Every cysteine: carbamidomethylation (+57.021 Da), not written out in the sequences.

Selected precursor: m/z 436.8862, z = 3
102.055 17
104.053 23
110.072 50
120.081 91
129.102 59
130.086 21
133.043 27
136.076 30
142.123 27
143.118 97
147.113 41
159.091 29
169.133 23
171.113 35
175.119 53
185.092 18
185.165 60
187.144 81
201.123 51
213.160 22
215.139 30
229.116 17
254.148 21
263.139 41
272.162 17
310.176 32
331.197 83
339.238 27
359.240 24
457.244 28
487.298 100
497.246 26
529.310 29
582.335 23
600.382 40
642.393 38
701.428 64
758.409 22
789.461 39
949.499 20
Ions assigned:
147.113,y1
529.310,y4
642.393,y5
789.461,y6
949.499,y7
229.116,b2
129.102,y1-18
130.086,y1-17
201.123,a2
102.055,immonium E
104.053,immonium M
120.081,immonium F
133.043,immonium C(cam)
Call: VEMCFLERPK (confidence 0.99)
Modified residues: only the fixed ones
Theoretical neutral mass: 1307.6366 Da
Mass error: +0.1 ppm
Share of listed intensity explained: 30%
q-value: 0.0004
Taxon: Neurospora crassa
Measured neutral mass: 1307.637 Da

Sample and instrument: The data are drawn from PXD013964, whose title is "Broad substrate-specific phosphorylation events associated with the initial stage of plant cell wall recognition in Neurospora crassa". organism=Neurospora crassa. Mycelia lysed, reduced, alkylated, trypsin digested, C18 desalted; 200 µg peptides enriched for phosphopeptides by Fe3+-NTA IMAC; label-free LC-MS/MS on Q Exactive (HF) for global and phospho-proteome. Recorded for this sample: strain: FGSC 2489; genotype: wild type; medium: Vogel's salts, pre-grown on 2% sucrose; treatment: glucomannodextrins; dose: 2 mM; time: 2 minute. Proteolysis was carried out with trypsin.